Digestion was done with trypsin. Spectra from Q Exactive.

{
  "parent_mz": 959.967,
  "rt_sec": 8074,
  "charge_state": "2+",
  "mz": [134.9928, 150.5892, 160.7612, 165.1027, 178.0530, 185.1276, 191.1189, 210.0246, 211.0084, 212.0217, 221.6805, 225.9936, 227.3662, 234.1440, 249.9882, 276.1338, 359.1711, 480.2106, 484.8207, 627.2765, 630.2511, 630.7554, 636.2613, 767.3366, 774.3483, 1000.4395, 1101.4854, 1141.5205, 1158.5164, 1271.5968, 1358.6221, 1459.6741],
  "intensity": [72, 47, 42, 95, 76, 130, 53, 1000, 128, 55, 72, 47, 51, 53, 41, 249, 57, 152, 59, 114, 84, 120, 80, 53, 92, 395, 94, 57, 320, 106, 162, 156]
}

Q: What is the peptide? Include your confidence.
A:
  IAFQTSLGTPEFFDMSK - high

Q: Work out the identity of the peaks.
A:
1000.4395: y8
1158.5164: y10
276.1338: internal FQ
1358.6221: y12
1459.6741: y13
480.2106: y4
185.1276: b2
627.2765: y5
1271.5968: y11
1101.4854: y9
774.3483: y6
636.2613: internal PEFFD
234.1440: y2

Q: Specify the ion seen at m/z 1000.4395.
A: The signal at m/z 1000.4395 corresponds to y8, namely the last 8 residues (PEFFDMSK), charge 1+.

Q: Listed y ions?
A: y2, y4, y5, y6, y8, y9, y10, y11, y12 and y13.